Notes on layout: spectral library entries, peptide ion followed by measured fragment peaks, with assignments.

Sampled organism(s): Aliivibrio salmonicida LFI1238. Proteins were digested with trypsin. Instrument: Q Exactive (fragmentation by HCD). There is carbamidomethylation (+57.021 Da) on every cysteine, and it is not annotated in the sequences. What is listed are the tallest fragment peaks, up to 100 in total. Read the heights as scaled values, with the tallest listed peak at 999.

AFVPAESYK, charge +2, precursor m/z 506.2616
(70.066 242) <imm P>
(72.081 527) <imm V>
(73.047 49)
(74.061 15)
(77.149 12)
(84.045 52) <imm E-H2O>
(84.081 77) <imm K-NH3>
(86.097 239)
(87.056 15)
(91.058 50)
(92.175 19)
(101.071 35)
(102.055 54) <imm E>
(104.053 21)
(110.072 58)
(120.081 469) <imm F>
(129.066 11)
(129.102 128) <y1-H2O>
(130.086 56) <y1-NH3>
(136.076 68) <imm Y>
(141.102 82) <int. PA-CO>
(143.118 16)
(147.113 97) <y1>
(149.045 18)
(159.076 11)
(159.092 14)
(167.055 31)
(169.097 109) <int. PA>
(169.134 25) <int. VP-CO>
(171.113 13)
(175.119 28)
(187.071 17)
(191.118 883) <a2>
(197.128 24) <int. VP>
(201.087 11) <int. AE>
(201.123 12)
(217.082 21) <int. ES>
(219.113 999) <b2>
(219.148 30)
(223.107 18)
(239.113 14)
(258.144 12)
(270.144 13)
(273.159 32)
(288.118 14) <int. AES>
(298.139 90) <int. PAE>
(310.175 40) <y2>
(318.181 25) <b3>
(330.145 13)
(347.674 216) <y6++>
(360.027 12)
(367.160 35)
(385.171 73) <int. PAES>
(397.208 85) <y3>
(400.984 21)
(401.181 19)
(401.986 21)
(402.178 13)
(402.982 14)
(418.995 41)
(419.995 46)
(420.992 32)
(484.263 22)
(502.229 12)
(508.239 25) <y4-H2O>
(520.240 39)
(526.250 41) <y4>
(530.224 26)
(548.233 16) <int. PAESY>
(566.245 17)
(569.350 12)
(597.286 54) <y5>
(597.345 18)
(676.329 16) <y6-H2O>
(694.340 311) <y6>
(793.409 36) <y7>
Assignment confidence: almost certain, 99%

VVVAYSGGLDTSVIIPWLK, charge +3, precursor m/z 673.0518
(143.118 58) <int. VA-CO>
(147.113 90) <y1>
(157.133 33)
(159.091 48) <imm W>
(159.113 48) <int. SV-CO>
(171.076 26) <int. TS-H2O>
(171.113 88) <int. VA>
(171.149 456) <a2>
(171.157 13)
(175.119 34)
(183.149 24) <int. IP-CO>
(185.128 32)
(185.165 47) <int. VI-CO>
(187.108 33) <int. SV>
(187.144 14)
(189.087 27) <int. TS>
(197.128 25)
(199.135 13)
(199.144 465) <b2>
(199.180 81) <int. II-CO>
(200.139 14)
(201.087 26)
(201.123 43) <int. LD-CO>
(202.082 40) <int. SGG>
(207.113 45) <int. AY-CO>
(211.144 24) <int. IP>
(213.160 35) <int. VI>
(215.139 55)
(217.082 33) <int. DT>
(219.149 65)
(225.160 22)
(226.119 14)
(227.175 58) <int. II>
(228.134 39) <int. GGL>
(229.119 42) <int. LD>
(235.108 37) <int. AY>
(242.186 34) <y2-H2O>
(243.134 32)
(247.144 26)
(251.102 23) <int. YS>
(253.191 35)
(256.144 131) <int. PW-CO>
(260.197 176) <y2>
(268.094 22)
(268.166 28)
(270.145 25)
(270.181 64) <int. VVA>
(280.165 23)
(284.139 332) <int. PW>
(286.104 13)
(286.140 38) <int. GLD>
(287.172 36)
(289.154 26)
(297.119 23)
(298.212 145) <b3>
(300.155 21)
(300.192 21) <int. SVI>
(314.171 13)
(315.166 38) <int. SGGL>
(326.171 20)
(334.175 45) <int. VAY>
(343.161 28) <int. GGLD>
(367.161 13)
(367.234 26)
(369.250 77) <b4>
(385.172 24)
(397.223 222) <int. IPW>
(405.250 31)
(412.184 23)
(415.235 24)
(430.193 61)
(433.243 55) <int. VVAY>
(438.235 14)
(438.271 30)
(446.276 77) <y3>
(482.312 23)
(504.317 21) <a5>
(510.307 47) <int. IIPW>
(513.231 45)
(520.277 27)
(525.317 22) <y4-H2O>
(532.311 22) <b5>
(543.329 999) <y4>
(549.268 14)
(585.360 32)
(593.259 29)
(623.389 13)
(634.321 28)
(638.403 32)
(648.333 14)
(656.413 180) <y5>
(733.390 43) <b8>
(769.496 239) <y6>
(846.467 28) <b9>
(868.564 88) <y7>
(955.598 66) <y8>
(1056.643 24) <y9>
(1064.645 26)
(1113.558 29)
(1171.669 32) <y10>
Assignment confidence: almost certain, 99%